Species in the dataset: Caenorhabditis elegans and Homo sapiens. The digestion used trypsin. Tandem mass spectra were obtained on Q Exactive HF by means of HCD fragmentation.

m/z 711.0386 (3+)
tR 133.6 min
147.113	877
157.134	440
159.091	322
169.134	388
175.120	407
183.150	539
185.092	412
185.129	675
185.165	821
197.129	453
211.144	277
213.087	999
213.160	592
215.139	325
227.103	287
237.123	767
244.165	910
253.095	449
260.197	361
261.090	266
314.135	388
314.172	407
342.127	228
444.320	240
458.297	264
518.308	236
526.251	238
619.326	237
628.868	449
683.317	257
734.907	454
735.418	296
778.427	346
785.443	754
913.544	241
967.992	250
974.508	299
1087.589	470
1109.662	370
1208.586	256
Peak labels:
y1 +K	147.113
y2 +I	260.197
y4 +LA	444.320
y7 +PED	785.443
y8 +K	913.544
y10 +PV	1109.662
y11++ +F	628.868
y13++ +PD	734.907
y14++ +S	778.427
y17++ +DTY	967.992
b2 +VP	197.129
a2	169.134
internal-PDT	314.135
internal-PEDLA	526.251
Candidate: VPDTYSPDFPVKPEDLAIK
Estimated probability: 0.99
Modifications: none; Elemental formula: C99H151N21O31; Theoretical neutral mass: 2130.0885 Da; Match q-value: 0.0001; Protein: Cullin-associated NEDD8-dissociated protein 1 (cand-1, G5ED41); Order not shown by the fragments: V1-P2, D3-Y5, P7-D8, P10-V11, P13-D15, L16-A17